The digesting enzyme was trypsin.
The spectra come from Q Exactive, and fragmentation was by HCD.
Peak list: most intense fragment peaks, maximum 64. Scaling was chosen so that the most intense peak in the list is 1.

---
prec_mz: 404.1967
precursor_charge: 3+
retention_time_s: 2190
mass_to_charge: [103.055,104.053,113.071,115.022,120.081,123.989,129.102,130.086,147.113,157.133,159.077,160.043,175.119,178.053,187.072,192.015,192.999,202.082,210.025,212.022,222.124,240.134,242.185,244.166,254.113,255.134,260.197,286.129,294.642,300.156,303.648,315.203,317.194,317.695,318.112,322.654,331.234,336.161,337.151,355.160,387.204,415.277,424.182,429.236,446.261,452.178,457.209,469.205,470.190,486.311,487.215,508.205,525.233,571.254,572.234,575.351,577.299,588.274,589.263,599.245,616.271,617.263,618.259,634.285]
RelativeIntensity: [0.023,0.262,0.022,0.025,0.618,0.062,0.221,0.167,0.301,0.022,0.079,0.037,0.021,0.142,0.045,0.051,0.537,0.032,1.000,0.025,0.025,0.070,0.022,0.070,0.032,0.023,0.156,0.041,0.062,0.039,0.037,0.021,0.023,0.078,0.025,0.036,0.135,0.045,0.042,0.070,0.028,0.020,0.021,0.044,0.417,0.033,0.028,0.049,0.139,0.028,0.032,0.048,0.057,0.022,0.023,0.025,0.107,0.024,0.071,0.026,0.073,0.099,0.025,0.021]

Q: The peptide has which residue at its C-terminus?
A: Lysine, symbol K.

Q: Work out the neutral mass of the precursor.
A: Neutral mass = 3 × (m/z − 1.00728) = 1209.568 Da.

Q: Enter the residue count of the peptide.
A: Residues: 10.

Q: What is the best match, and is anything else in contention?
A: QKDDFMN[+0.9840]AIK [very high]

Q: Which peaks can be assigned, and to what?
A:
| m/z | ion |
|---|---|
| 147.11 | y1 |
| 260.20 | y2 |
| 331.23 | y3 |
| 446.26 | y4 |
| 577.30 | y5 |
| 487.22 | b4 |
| 634.29 | b5 |
| 129.10 | y1-H2O |
| 130.09 | y1-NH3 |
| 242.19 | y2-H2O |
| 429.24 | y4-NH3 |
| 240.13 | b2-NH3 |
| 120.08 | b2-H2O 2+ |
| 355.16 | b3-NH3 |
| 469.21 | b4-H2O |
| 470.19 | b4-NH3 |
| 616.27 | b5-H2O |
| 617.26 | b5-NH3 |
| 159.08 | N[+0.9840]A-CO internal |
| 187.07 | N[+0.9840]A internal |
| 300.16 | N[+0.9840]AI internal |
| 318.11 | MN[+0.9840]A internal |
| 104.05 | imm. M |

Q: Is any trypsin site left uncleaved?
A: Yes: after K2 (1 in all).

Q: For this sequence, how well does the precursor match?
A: A theoretical m/z of 404.1973 puts the error at -1.4 ppm.